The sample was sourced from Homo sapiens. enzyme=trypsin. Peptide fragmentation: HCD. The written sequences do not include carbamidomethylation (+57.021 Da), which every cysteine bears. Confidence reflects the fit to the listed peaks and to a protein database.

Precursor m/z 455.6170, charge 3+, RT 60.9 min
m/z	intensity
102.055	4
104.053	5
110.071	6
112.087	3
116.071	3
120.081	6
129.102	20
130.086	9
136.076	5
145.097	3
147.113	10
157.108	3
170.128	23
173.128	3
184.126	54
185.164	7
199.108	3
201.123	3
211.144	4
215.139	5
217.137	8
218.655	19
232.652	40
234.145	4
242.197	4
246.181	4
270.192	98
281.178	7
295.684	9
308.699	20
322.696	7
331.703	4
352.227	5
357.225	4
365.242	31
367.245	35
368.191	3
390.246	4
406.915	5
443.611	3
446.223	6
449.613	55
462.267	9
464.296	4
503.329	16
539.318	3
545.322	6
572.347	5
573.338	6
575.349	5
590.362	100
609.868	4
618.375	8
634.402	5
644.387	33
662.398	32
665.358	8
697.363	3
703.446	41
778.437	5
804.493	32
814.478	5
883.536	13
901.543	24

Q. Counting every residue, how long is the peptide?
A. Its length is 12 residues.

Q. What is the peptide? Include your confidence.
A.
#1 RLPPPTISLRSK	0.99

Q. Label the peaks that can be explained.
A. 112.087 (Imm-R-17) | 129.102 (y1-18) | 130.086 (y1-17) | 147.113 (y1) | 173.128 (int(IS-28)) | 184.126 (b3(2+)) | 199.108 (int(PT)) | 201.123 (int(IS)) | 211.144 (int(LP)) | 215.139 (int(TI)) | 232.652 (b4(2+)) | 234.145 (y2) | 242.197 (a2) | 270.192 (b2) | 281.178 (b5(2+)) | 295.684 (y5(2+)) | 322.696 (b6-18(2+)) | 331.703 (b6(2+)) | 352.227 (y6(2+)) | 357.225 (int(SLR)) | 367.245 (b3) | 390.246 (y3) | 449.613 (prec-18(3+)) | 464.296 (b4) | 503.329 (y4) | 539.318 (y10-18(2+)) | 572.347 (y5-18) | 573.338 (y5-17) | 590.362 (y5) | 609.868 (b11(2+)) | 634.402 (a6) | 644.387 (b6-18) | 662.398 (b6) | 703.446 (y6) | 804.493 (y7) | 883.536 (y8-18) | 901.543 (y8)

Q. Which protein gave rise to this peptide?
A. SH3 and multiple ankyrin repeat domains protein 1 (SHANK1, Q9Y566), residues 776 to 787.

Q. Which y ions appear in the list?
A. y1, y2, y3, y4, y5, y6, y7 and y8.

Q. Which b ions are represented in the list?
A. b2, b3, b4, b5, b6 and b11.

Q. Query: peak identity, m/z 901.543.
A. m/z 901.543 represents y8, namely the last 8 residues (PTISLRSK), charge 1+.